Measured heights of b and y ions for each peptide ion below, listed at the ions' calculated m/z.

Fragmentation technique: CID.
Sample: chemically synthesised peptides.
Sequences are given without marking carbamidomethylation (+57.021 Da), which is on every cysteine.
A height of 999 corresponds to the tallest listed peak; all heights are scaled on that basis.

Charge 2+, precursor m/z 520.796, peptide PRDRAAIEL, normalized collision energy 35
<pre>
> 254.161/123 <b2>
> 261.145/41 <y2>
> 263.148/27 <b4²⁺>
> 298.667/27 <b5²⁺>
> 334.185/55 <b6²⁺>
> 336.706/14 <y6²⁺>
> 369.188/205 <b3>
> 374.229/27 <y3>
> 390.727/164 <b7²⁺>
> 394.219/14 <y7²⁺>
> 455.249/999 <b8²⁺>
> 472.270/55 <y8²⁺>
> 672.404/287 <y6>
> 780.448/27 <b7>
> 787.431/178 <y7>
> 909.490/27 <b8>
</pre>

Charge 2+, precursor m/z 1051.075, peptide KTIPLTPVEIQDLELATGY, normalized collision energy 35
<pre>
> 340.150/98 <y3>
> 343.234/155 <b3>
> 411.187/113 <y4>
> 440.287/70 <b4>
> 490.295/42 <b9²⁺>
> 524.271/127 <y5>
> 553.371/113 <b5>
> 610.866/70 <b11²⁺>
> 653.314/141 <y6>
> 654.419/718 <b6>
> 668.380/84 <b12²⁺>
> 724.922/56 <b13²⁺>
> 751.471/70 <b7>
> 766.398/98 <y7>
> 789.443/211 <b14²⁺>
> 845.985/267 <b15²⁺>
> 850.540/295 <b8>
> 881.425/549 <y8>
> 932.027/816 <b17²⁺>
> 960.538/999 <b18²⁺>
> 979.582/295 <b9>
> 1009.484/267 <y9>
> 1092.666/281 <b10>
> 1122.568/155 <y10>
> 1220.725/267 <b11>
> 1251.610/42 <y11>
> 1335.752/239 <b12>
> 1350.679/42 <y12>
> 1447.731/605 <y13>
> 1448.836/689 <b13>
> 1548.779/127 <y14>
> 1577.879/436 <b14>
> 1690.963/394 <b15>
> 1758.916/408 <y16>
> 1762.000/197 <b16>
</pre>

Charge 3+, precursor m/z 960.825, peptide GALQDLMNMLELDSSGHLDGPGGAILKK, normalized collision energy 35
<pre>
> 370.208/20 <b4>
> 420.769/20 <y9²⁺>
> 485.235/30 <b5>
> 598.320/80 <b6>
> 603.354/20 <y12²⁺>
> 631.864/10 <y13²⁺>
> 675.380/20 <y14²⁺>
> 686.456/10 <y7>
> 718.896/120 <y15²⁺>
> 729.360/50 <b7>
> 776.410/110 <y16²⁺>
> 783.509/40 <y8>
> 832.952/100 <y17²⁺>
> 840.530/240 <y9>
> 843.403/30 <b8>
> 897.473/210 <y18²⁺>
> 906.916/40 <b17²⁺>
> 974.443/20 <b9>
> 1019.536/190 <y20²⁺>
> 1020.972/100 <b19²⁺>
> 1049.483/20 <b20²⁺>
> 1068.641/110 <y11>
> 1076.557/709 <y21²⁺>
> 1087.527/30 <b10>
> 1098.009/30 <b21²⁺>
> 1126.520/40 <b22²⁺>
> 1142.077/929 <y22²⁺>
> 1155.031/30 <b23²⁺>
> 1190.549/50 <b24²⁺>
> 1198.619/430 <y23²⁺>
> 1205.700/10 <y12>
> 1216.570/20 <b11>
> 1247.091/90 <b25²⁺>
> 1256.133/999 <y24²⁺>
> 1262.722/20 <y13>
> 1303.633/20 <b26²⁺>
> 1320.162/300 <y25²⁺>
> 1329.654/20 <b12>
> 1349.754/10 <y14>
> 1367.681/30 <b27²⁺>
> 1376.704/30 <y26²⁺>
> 1436.786/20 <y15>
> 1444.681/30 <b13>
</pre>

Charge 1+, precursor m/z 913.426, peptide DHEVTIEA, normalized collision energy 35
<pre>
> 382.136/207 <b3>
> 481.204/264 <b4>
> 582.252/230 <b5>
> 661.340/23 <y6>
> 695.336/597 <b6>
> 798.399/69 <y7>
> 824.378/999 <b7>
</pre>

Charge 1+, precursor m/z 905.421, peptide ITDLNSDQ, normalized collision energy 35
<pre>
> 330.166/50 <b3>
> 349.135/30 <y3>
> 443.250/100 <b4>
> 463.178/280 <y4>
> 557.293/330 <b5>
> 576.262/110 <y5>
> 644.325/230 <b6>
> 691.289/180 <y6>
> 759.352/999 <b7>
> 792.337/70 <y7>
</pre>

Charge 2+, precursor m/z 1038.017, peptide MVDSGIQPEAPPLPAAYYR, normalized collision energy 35
<pre>
> 338.182/20 <y2>
> 490.197/30 <b5>
> 501.246/50 <y3>
> 524.285/30 <y9²⁺>
> 572.283/30 <y4>
> 603.281/100 <b6>
> 643.320/50 <y5>
> 672.851/20 <y12²⁺>
> 731.339/280 <b7>
> 736.880/30 <y13²⁺>
> 740.373/340 <y6>
> 821.933/20 <y15²⁺>
> 865.449/30 <y16²⁺>
> 922.963/50 <y17²⁺>
> 950.509/40 <y8>
> 957.435/60 <b9>
> 1028.472/330 <b10>
> 1047.562/999 <y9>
> 1118.599/120 <y10>
> 1125.525/20 <b11>
> 1247.642/20 <y11>
> 1335.661/150 <b13>
> 1344.695/969 <y12>
> 1472.753/130 <y13>
> 1503.751/10 <b15>
> 1574.788/20 <b16>
> 1585.837/10 <y14>
> 1737.852/20 <b17>
</pre>

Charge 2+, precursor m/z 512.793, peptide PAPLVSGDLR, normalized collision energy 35
<pre>
> 169.097/50 <b2>
> 288.203/230 <y2>
> 379.234/40 <b4>
> 428.748/999 <y8²⁺>
> 460.251/50 <y4>
> 464.267/50 <y9²⁺>
> 478.302/80 <b5>
> 547.283/130 <y5>
> 565.334/40 <b6>
> 646.352/140 <y6>
> 737.383/160 <b8>
> 759.436/20 <y7>
> 856.489/340 <y8>
</pre>

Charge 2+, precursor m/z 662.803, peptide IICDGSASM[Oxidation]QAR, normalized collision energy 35
<pre>
> 227.175/40 <b2>
> 246.156/10 <y2>
> 374.215/20 <y3>
> 387.206/90 <b3>
> 502.233/40 <b4>
> 521.250/40 <y4>
> 549.719/999 <y10²⁺>
> 559.254/30 <b5>
> 606.261/70 <y11²⁺>
> 608.282/140 <y5>
> 646.286/40 <b6>
> 679.319/80 <y6>
> 717.324/40 <b7>
> 766.351/60 <y7>
> 804.356/10 <b8>
> 823.373/100 <y8>
> 938.400/220 <y9>
> 951.391/10 <b9>
> 1079.450/10 <b10>
> 1098.430/200 <y10>
> 1150.487/30 <b11>
</pre>

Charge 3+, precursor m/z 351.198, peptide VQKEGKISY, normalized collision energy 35
<pre>
> 182.081/314 <y1>
> 228.134/171 <b2>
> 243.140/57 <b4²⁺>
> 269.113/86 <y2>
> 335.698/999 <b6²⁺>
> 392.240/57 <b7²⁺>
> 412.729/542 <y7²⁺>
> 435.756/371 <b8²⁺>
> 476.759/913 <y8²⁺>
> 567.314/86 <y5>
> 696.356/29 <y6>
</pre>

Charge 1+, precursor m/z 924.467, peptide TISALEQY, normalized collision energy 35
<pre>
> 310.140/70 <y2>
> 373.208/60 <b4>
> 439.182/130 <y3>
> 486.292/170 <b5>
> 552.266/170 <y4>
> 615.335/400 <b6>
> 623.304/120 <y5>
> 710.336/509 <y6>
> 743.393/999 <b7>
</pre>

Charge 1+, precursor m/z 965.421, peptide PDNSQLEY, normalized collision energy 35
<pre>
> 311.124/20 <y2>
> 327.130/160 <b3>
> 414.162/130 <b4>
> 542.221/400 <b5>
> 552.266/40 <y4>
> 639.298/30 <y5>
> 655.305/629 <b6>
> 753.341/30 <y6>
> 784.347/999 <b7>
</pre>

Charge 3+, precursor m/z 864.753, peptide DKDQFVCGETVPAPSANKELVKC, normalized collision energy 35
<pre>
> 307.143/110 <y2>
> 359.156/50 <b3>
> 406.212/50 <y3>
> 445.742/20 <y7²⁺>
> 475.705/10 <b8²⁺>
> 481.260/20 <y8²⁺>
> 487.215/40 <b4>
> 519.296/70 <y4>
> 524.776/20 <y9²⁺>
> 540.227/10 <b9²⁺>
> 573.303/579 <y10²⁺>
> 590.751/90 <b10²⁺>
> 608.821/50 <y11²⁺>
> 634.283/100 <b5>
> 640.285/50 <b11²⁺>
> 648.339/120 <y5>
> 657.348/809 <y12²⁺>
> 688.811/30 <b12²⁺>
> 706.882/100 <y13²⁺>
> 724.330/30 <b13²⁺>
> 733.352/280 <b6>
> 757.406/90 <y14²⁺>
> 772.856/20 <b14²⁺>
> 776.433/70 <y6>
> 816.372/50 <b15²⁺>
> 821.927/120 <y15²⁺>
> 850.438/140 <y16²⁺>
> 851.891/40 <b16²⁺>
> 890.476/80 <y7>
> 893.382/110 <b7>
> 908.912/70 <b17²⁺>
> 930.453/500 <y17²⁺>
> 950.404/30 <b8>
> 961.514/60 <y8>
> 972.960/20 <b18²⁺>
> 979.987/390 <y18²⁺>
> 1037.481/100 <b19²⁺>
> 1048.546/80 <y9>
> 1053.522/360 <y19²⁺>
> 1079.446/130 <b9>
> 1094.023/160 <b20²⁺>
> 1117.551/210 <y20²⁺>
> 1143.557/559 <b21²⁺>
> 1145.598/609 <y10>
> 1175.064/549 <y21²⁺>
> 1180.494/190 <b10>
> 1207.605/500 <b22²⁺>
> 1216.635/90 <y11>
> 1279.562/829 <b11>
> 1313.688/999 <y12>
> 1412.757/20 <y13>
> 1447.652/180 <b13>
</pre>

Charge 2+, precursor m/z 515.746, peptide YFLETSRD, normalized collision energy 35
<pre>
> 290.146/20 <y2>
> 311.139/490 <b2>
> 360.680/30 <y6²⁺>
> 377.178/90 <y3>
> 424.223/130 <b3>
> 434.214/40 <y7²⁺>
> 449.227/170 <b7²⁺>
> 478.226/260 <y4>
> 553.266/100 <b4>
> 607.268/370 <y5>
> 654.313/30 <b5>
> 720.352/999 <y6>
> 867.421/40 <y7>
> 897.446/20 <b7>
</pre>